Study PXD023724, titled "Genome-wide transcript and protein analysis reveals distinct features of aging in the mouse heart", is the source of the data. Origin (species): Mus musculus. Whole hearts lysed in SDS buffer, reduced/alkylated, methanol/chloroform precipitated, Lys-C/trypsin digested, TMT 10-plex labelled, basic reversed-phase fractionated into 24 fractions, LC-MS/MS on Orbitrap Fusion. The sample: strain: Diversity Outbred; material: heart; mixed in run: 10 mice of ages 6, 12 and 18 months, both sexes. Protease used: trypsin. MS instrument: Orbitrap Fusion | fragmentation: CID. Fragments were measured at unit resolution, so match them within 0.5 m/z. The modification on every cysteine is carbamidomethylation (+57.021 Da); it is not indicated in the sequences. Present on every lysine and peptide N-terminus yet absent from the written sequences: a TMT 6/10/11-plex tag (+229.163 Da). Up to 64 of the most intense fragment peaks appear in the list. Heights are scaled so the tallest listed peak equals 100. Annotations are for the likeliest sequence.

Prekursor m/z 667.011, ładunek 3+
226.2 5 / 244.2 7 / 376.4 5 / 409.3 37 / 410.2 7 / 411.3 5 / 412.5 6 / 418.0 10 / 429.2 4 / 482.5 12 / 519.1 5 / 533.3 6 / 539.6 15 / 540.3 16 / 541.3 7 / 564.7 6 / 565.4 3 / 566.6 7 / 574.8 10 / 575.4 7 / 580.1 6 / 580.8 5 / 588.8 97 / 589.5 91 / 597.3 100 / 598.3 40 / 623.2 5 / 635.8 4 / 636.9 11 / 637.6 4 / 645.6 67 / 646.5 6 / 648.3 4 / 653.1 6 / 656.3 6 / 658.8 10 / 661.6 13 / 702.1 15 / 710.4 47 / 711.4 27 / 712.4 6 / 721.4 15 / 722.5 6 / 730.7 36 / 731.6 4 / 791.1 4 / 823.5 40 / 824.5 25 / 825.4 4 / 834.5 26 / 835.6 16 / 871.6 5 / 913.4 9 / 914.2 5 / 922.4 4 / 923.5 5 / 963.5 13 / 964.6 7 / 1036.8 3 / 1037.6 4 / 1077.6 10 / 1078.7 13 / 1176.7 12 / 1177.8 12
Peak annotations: 409.3 y3+ +PHR | 540.3 y4+ +M | 597.3 y5+ +G | 710.4 y6+ +L | 823.5 y7+ +I | 1036.8 y9+ +NV | 533.3 b3+ +SSE | 721.4 b5+ +MG | 834.5 b6+ +I | 418.0 b6++ | 963.5 b7+ +E | 482.5 b7++ | 1077.6 b8+ +N | 539.6 b8++ | 1176.7 b9+ +V | 588.8 b9++ | 645.6 b10++ +I | 702.1 b11++ +L | 730.7 b12++ +G | 913.4 b15++ +MPH | 376.4 a2+ | 410.2 y3+ 13C | 541.3 y4+ 13C | 598.3 y5+ 13C | 711.4 y6+ 13C | 722.5 b5+ 13C | 824.5 y7+ 13C | 835.6 b6+ 13C | 964.6 b7+ 13C
Top candidate: SSEMGIENVILGMPHR
Confidence: very high, 99%
Chemical formula: C82[13C]4H144N23[15N]O26S2
Calculated monoisotopic mass: 1998.0230 Da
Intensity explained: 71%
Bond coverage: 11 of 15
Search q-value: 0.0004
Protein match: 2-oxoglutarate dehydrogenase-like, mitochondrial (Ogdhl, E9Q7L0)
Organism: Mus musculus